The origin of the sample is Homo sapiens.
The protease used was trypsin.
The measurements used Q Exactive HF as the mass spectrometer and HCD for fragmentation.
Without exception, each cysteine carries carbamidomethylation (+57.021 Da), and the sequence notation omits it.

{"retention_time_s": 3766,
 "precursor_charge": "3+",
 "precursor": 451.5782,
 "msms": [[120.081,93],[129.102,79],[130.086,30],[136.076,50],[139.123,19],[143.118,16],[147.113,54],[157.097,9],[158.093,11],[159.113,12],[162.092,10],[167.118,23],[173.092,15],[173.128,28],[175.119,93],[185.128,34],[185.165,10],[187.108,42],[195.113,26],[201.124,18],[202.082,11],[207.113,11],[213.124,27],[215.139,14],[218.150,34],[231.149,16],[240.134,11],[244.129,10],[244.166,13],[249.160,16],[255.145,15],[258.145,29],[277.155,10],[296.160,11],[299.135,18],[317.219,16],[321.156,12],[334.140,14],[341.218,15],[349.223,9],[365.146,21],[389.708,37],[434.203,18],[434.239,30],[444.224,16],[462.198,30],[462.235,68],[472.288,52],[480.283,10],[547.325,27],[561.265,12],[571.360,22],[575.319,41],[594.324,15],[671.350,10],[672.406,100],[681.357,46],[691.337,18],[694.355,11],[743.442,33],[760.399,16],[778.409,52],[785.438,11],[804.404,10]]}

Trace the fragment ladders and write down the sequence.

The precursor's neutral mass is 1351.713 Da, given m/z 451.5782 and charge 3+.

y series, C-terminal residue first, counted from water plus a proton (19.018):
y1 147.113: +128.095 = K
y2 218.150: +71.037 = A
y3 317.219: +99.069 = V
y4 480.283: +163.064 = Y
y5 594.324: +114.041 = N
y6 681.357: +87.033 = S
y7 778.409: +97.052 = P
Subtracting the last y ion from MH+: 574.31 = a gap, not read here

Stepping through the b ions from the N-terminus, beginning from a proton (1.007):
b2 258.145: +257.138 = a gap (could be E + K, or R + T, in either order)
b4 462.235: +204.090 = a gap (could be F + G, in either order)
b5 575.319: +113.084 = L/I

Putting the steps together: (257.138 Da)(204.090 Da)LPSNYVAK. This is not a full sequence. Read L as L or I.

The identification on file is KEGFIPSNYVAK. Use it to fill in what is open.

KE accounts for the 257.138 gap (calc. 257.138).
GF accounts for the 204.090 gap (calc. 204.090).
The peptide's calculated mass is 1351.714 Da.

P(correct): 0.99
Annotation: imm F 120.081, y1-H2O 129.102, y1-NH3 130.086, imm Y 136.076, y1 147.113, y3^2 159.113, y2-NH3 201.124, y2 218.150, b2-H2O 240.134, b2 258.145, internal-PSN 299.135, y3 317.219, internal-EGF 334.140, internal-SNY 365.146, y7^2 389.708, a4 434.239, b4-H2O 444.224, internal-PSNY 462.198, b4 462.235, y4 480.283, a5 547.325, internal-PSNYV 561.265, b5 575.319, y5 594.324, y6 681.357, y7-H2O 760.399, y7 778.409